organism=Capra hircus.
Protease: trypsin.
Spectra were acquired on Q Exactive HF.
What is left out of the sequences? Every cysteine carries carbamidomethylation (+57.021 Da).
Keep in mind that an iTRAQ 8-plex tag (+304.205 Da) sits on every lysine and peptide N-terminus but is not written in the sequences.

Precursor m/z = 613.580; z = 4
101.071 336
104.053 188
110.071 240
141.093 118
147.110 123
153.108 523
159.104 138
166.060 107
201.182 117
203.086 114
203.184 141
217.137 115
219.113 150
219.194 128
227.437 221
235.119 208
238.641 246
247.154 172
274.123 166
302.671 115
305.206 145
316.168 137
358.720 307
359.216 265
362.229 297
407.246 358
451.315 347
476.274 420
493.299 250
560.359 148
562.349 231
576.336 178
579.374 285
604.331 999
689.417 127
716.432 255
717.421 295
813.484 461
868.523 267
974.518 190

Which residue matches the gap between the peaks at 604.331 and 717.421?
That is a gap of 113.090, so it matches leucine or isoleucine (L/I) (residue mass 113.084).

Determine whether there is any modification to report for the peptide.
None.

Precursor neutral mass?
The calculation (m/z − 1.00728) × 4 returns 2450.291 Da.

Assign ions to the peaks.
451.315: y1
579.374: y2
716.432: y3
358.720: y3 2+
813.484: y4
407.246: y4 2+
362.229: b1
476.274: b2
604.331: b3
717.421: b4
974.518: b6
562.349: y2-NH3
576.336: a3
689.417: a4
203.086: AM internal
219.113: FA internal
235.119: PH internal
274.123: AAM internal
316.168: AML internal
101.071: imm. Q
104.053: imm. M
110.071: imm. H

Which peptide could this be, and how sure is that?
GNQLQEFAAMLMPHQK (prob. 0.99)

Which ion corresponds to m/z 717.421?
m/z 717.421, ion b4, the first 4 residues (GNQL), charge 1+.

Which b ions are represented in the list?
b1, b2, b3, b4 and b6.